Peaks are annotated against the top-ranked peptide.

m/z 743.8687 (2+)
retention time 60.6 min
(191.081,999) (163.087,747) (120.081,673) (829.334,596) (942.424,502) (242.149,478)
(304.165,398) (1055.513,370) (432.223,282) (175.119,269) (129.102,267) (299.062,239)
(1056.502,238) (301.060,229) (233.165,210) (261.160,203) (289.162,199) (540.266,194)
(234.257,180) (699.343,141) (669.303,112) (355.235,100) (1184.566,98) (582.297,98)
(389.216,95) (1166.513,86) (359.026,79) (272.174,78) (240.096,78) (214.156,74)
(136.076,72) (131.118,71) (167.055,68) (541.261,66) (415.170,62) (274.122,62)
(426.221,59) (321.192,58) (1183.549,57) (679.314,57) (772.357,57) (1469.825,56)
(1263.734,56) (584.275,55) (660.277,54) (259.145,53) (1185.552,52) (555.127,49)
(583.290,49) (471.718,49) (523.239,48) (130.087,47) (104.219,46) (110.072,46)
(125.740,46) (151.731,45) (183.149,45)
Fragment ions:
| m/z | ion |
|---|---|
| 175.119 | y1+ |
| 289.162 | y2+ |
| 426.221 | y3+ |
| 540.266 | y4+ |
| 669.303 | y5+ |
| 829.334 | y6+ |
| 415.170 | y6++ |
| 942.424 | y7+ |
| 471.718 | y7++ |
| 1055.513 | y8+ |
| 1183.549 | y9+ |
| 191.081 | b1+ |
| 304.165 | b2+ |
| 432.223 | b3+ |
| 523.239 | y4-NH3+ |
| 583.290 | y9-H2O++ |
| 163.087 | a1+ |
| 214.156 | int LQ-CO |
| 242.149 | int LQ |
| 274.122 | int LC[Carbamidomethyl] |
| 355.235 | int LQL |
| 110.072 | imm H |
| 120.081 | imm F |
Suggested sequence: [Carbamyl]-FLQLLC[Carbamidomethyl]ENHNR
Est. probability: 90%
Calculated mass: 1485.7147 Da
Mass error: +5.5 ppm
Observed mass: 1485.723 Da
Residues whose order the peaks leave open: none

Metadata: The sample under study is from Homo sapiens. Sample conditions: material: lung tissue; clinical group: lung squamous cell carcinoma tumor; method: label-free LC-MS/MS, Q Exactive, basic reversed-phase fractionation; fraction: bRPLC fraction 01. Enzyme: trypsin. Dissociation method: HCD.